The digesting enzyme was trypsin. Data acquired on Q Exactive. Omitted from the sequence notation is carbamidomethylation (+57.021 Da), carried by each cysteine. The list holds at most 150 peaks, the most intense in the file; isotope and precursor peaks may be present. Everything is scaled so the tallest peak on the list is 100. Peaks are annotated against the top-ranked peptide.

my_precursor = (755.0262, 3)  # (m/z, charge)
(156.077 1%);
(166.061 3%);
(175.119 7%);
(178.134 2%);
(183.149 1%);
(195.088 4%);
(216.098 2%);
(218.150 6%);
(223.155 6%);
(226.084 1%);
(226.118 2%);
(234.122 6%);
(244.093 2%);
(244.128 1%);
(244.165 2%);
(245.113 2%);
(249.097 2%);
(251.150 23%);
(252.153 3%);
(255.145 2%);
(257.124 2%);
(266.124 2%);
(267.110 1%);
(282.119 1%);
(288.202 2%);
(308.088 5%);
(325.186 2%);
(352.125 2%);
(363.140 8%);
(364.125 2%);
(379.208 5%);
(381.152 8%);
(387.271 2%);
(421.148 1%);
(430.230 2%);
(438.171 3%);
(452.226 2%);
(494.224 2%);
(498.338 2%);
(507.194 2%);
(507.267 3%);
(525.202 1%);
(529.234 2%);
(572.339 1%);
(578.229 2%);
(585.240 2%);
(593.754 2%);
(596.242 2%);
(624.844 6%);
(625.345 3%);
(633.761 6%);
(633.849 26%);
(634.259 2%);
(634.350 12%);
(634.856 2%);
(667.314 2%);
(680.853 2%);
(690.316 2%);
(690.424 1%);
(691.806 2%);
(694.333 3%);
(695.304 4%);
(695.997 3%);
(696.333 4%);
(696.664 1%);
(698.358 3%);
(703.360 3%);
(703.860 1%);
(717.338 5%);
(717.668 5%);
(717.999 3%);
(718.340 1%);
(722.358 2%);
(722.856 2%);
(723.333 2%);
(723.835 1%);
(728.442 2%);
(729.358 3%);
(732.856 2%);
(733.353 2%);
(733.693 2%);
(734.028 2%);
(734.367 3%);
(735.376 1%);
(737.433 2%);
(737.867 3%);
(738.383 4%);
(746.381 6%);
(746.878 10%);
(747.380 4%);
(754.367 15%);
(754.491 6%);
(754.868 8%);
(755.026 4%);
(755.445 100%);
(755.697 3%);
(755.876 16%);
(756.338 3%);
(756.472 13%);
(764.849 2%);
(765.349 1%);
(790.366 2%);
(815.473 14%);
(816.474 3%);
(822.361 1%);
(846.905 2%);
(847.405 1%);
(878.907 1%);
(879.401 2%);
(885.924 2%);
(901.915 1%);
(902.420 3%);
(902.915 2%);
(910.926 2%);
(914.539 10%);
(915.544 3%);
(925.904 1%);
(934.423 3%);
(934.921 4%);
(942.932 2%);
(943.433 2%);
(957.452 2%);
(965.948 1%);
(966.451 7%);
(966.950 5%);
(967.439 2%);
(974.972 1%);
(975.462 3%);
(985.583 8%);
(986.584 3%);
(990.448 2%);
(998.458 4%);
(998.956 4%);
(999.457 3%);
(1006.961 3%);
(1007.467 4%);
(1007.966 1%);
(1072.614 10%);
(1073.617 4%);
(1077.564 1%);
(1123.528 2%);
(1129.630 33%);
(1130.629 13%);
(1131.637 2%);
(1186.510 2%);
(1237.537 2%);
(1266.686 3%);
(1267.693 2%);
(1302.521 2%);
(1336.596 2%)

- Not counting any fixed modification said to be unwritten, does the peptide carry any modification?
  Yes, the following: oxidation on M15.

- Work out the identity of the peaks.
  y2+ 218.150
a2+ 223.155
b2+ 251.150
b2+ 13C 252.153
b3+ 379.208
y4-CH4SO+ 430.230
y4+ 494.224
b4+ 507.267
y8++ 529.234
y9-NH3++ 585.240
y9++ 593.754
y12-CH4SO++ 732.856
y12-CH4SO++ 13C 733.353
precursor-CH4SO+++ 733.693
precursor-CH4SO+++ 13C 734.028
precursor-CH4SO+++ 13C2 734.367
b12-NH3++ 737.867
b12++ 746.381
b12++ 13C 746.878
b12++ 13C2 747.380
precursor+++ 755.026
y12++ 764.849
y12++ 13C 765.349
y13-CH4SO++ 790.366
y13++ 822.361
y14-CH4SO++ 846.905
y14-CH4SO++ 13C 847.405
y14++ 878.907
y14++ 13C 879.401
y15-NH3++ 934.423
y15-NH3++ 13C 934.921
y15++ 942.932
y15++ 13C 943.433
y16-NH3++ 998.458
y16-NH3++ 13C 998.956
y16-NH3++ 13C2 999.457
y16++ 1006.961
y16++ 13C 1007.467
y16++ 13C2 1007.966
b9+ 1077.564
y9+ 1186.510
y10-CH4SO+ 1237.537
y11-CH4SO+ 1336.596

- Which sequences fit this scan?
  1) LHQQIDKVDEERYDM[Oxidation]EAK 0.99